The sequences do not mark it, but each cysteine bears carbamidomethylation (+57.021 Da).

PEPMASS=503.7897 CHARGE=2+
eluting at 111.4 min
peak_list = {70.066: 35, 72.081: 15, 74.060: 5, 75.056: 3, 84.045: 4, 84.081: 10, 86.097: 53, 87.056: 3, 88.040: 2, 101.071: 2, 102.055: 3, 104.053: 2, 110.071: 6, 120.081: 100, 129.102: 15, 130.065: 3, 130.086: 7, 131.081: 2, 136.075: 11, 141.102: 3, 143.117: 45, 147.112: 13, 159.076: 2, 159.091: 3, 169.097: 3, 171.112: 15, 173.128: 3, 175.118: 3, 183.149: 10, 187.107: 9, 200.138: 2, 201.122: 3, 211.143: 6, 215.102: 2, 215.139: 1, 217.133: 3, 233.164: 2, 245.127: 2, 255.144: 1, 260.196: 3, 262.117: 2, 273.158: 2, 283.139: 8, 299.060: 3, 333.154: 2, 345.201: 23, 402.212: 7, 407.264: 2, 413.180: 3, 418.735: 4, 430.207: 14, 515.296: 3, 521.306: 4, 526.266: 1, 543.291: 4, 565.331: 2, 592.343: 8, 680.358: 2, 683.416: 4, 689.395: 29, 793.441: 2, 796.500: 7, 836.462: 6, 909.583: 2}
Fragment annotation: 70.07 (immonium P), 84.08 (immonium K-NH3), 86.10 (immonium L/I), 87.06 (immonium N), 120.08 (immonium F), 129.10 (y1-H2O), 130.09 (y1-NH3), 141.10 (int. PA-CO), 143.12 (a2), 147.11 (y1), 169.10 (int. PA), 171.11 (b2), 217.13 (int. FP-CO), 245.13 (int. FP), 260.20 (y2), 262.12 (int. NF), 283.14 (int. PAN), 333.15 (int. ANF), 345.20 (y6²⁺), 407.26 (y3), 418.74 (y7²⁺), 430.21 (int. FPAN), 521.31 (y4), 543.29 (int. PANFI), 592.34 (y5), 689.40 (y6), 836.46 (y7)
Ranking:
#1 GIFPANFIK, probability 0.99
PTMs: none; Molecular formula: C50H75N11O11; Intensity explained: 74%; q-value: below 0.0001; Protein match: SH3 domain containing 21 (sh3d21, A0A671XES5); Species: Sparus aurata; Measured neutral mass: 1005.565 Da; Order not fixed by the main ion series: G1-I2

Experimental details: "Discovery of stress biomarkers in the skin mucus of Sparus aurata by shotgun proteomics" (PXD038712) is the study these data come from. Organism: Sparus aurata. Recorded for this sample: material: skin mucus; treatment: hypoxia. Enzyme: trypsin. Mass spectrometer used: Q Exactive.